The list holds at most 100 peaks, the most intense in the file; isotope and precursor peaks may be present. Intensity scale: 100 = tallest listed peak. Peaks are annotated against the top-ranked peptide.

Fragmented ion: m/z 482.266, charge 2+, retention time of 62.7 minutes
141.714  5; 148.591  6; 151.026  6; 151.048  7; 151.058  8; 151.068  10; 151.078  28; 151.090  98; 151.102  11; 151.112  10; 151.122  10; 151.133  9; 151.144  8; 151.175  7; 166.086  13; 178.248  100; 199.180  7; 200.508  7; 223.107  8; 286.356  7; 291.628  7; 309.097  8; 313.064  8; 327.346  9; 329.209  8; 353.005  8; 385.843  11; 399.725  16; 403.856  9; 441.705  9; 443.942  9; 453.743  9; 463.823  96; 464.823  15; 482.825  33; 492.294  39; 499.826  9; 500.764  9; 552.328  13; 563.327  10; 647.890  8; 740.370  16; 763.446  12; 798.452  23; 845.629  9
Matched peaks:
y1	166.086
b8^2	399.725
y4	492.294
y5	563.327
y7	763.446
b8	798.452
Top candidate: AESIAGLRF, probability 0.98
Modified residues: none
Monoisotopic mass: 962.5185 Da
Protein: Katanin-interacting protein (KATNIP, O60303)
Position in protein: 1304-1312
Organism: Homo sapiens
Measured neutral mass: 962.517 Da

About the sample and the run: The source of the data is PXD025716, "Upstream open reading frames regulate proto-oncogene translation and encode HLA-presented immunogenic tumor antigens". The sample is from Homo sapiens. Immunopeptidome study searching for HLA class I ligands derived from upstream open reading frames (uORFs) in malignant and benign tissues to find tumor-associated antigens. This deposit holds only benign CD34-enriched hematopoietic progenitor cells from five donors, each measured in 3 to 5 technical replicate injections. These are peptides measured without any protease digest. The experiment used CID for fragmentation.